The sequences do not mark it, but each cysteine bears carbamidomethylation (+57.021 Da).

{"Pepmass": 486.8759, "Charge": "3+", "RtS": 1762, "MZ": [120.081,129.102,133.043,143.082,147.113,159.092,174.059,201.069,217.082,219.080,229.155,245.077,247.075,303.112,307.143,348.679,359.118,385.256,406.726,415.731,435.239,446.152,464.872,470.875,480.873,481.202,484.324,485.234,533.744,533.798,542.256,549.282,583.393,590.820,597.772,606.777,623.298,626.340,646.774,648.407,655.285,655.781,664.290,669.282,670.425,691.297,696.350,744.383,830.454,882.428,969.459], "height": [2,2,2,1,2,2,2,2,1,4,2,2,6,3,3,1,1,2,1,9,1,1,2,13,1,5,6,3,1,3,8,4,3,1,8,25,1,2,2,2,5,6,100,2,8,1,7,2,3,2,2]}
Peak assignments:
ion	m/z
y1	147.113
y2	307.143
y3	435.239
y4	549.282
y5	696.350
y5(2+)	348.679
y6	882.428
y7	969.459
y7(2+)	485.234
y8(2+)	542.256
y9(2+)	606.777
y10(2+)	664.290
b2	247.075
y1-18	129.102
y8-17(2+)	533.744
y9-18(2+)	597.772
y10-18(2+)	655.285
y10-17(2+)	655.781
a2	219.080
p-18(3+)	480.873
p-17(3+)	481.202
int. DE-28	217.082
int. DE	245.077
int. DEN	359.118
int. DENS	446.152
imm F	120.081
imm C(cam)	133.043
imm W	159.092
Candidate: MDENSWFNKCK (confident)
Chemical formula: C62H91N17O20S2
Measured neutral mass: 1457.606 Da

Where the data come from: Recorded for this sample: run type: standard. Fragmented by HCD. Sample: chemically synthesised peptides.